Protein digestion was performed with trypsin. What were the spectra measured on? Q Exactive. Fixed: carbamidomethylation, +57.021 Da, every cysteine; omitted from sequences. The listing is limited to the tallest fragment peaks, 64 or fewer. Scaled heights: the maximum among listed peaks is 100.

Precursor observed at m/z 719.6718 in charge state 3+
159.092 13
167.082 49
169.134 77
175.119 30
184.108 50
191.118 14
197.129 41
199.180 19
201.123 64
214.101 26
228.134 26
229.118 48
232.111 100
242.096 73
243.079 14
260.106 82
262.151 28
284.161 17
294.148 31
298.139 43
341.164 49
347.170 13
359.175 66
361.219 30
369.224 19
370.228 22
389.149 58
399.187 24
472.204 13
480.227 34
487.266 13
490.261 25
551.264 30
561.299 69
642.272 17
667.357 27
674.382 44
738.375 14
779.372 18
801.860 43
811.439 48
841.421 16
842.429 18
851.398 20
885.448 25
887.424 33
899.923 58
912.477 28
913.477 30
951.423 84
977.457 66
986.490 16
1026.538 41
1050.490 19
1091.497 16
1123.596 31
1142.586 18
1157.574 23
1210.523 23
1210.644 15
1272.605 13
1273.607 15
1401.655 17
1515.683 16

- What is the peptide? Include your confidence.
  QMVPVSDQDMNTHLAEVSR, 0.99

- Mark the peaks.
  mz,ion
169.134,internal-VP-CO
175.119,y1
197.129,internal-VP
201.123,internal-EV-CO
229.118,internal-EV
232.111,a2
242.096,b2-H2O
243.079,b2-NH3
260.106,b2
262.151,y2
284.161,internal-PVS
341.164,b3-H2O
359.175,b3
361.219,y3
399.187,internal-PVSD
490.261,y4
561.299,y5
642.272,internal-PVSDQD
674.382,y6
801.860,y14++
811.439,y7
851.398,y15++
899.923,y16++
1026.538,y9
1157.574,y10
1272.605,y11
1273.607,y11 iso1
1515.683,y13

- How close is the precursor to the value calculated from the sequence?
  Against the calculated m/z of 719.6736, the error is -2.5 ppm.

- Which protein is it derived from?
  Plexin b2a, tandem duplicate 1 (LOC127358667, A0A8C4EG40), residues 1788 to 1806.

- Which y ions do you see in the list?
  y1, y2, y3, y4, y5, y6, y7, y9, y10, y11, y13, y14, y15 and y16.

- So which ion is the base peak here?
  m/z 232.111 is identified as a2, representing the first 2 residues (QM), charge 1+, minus CO.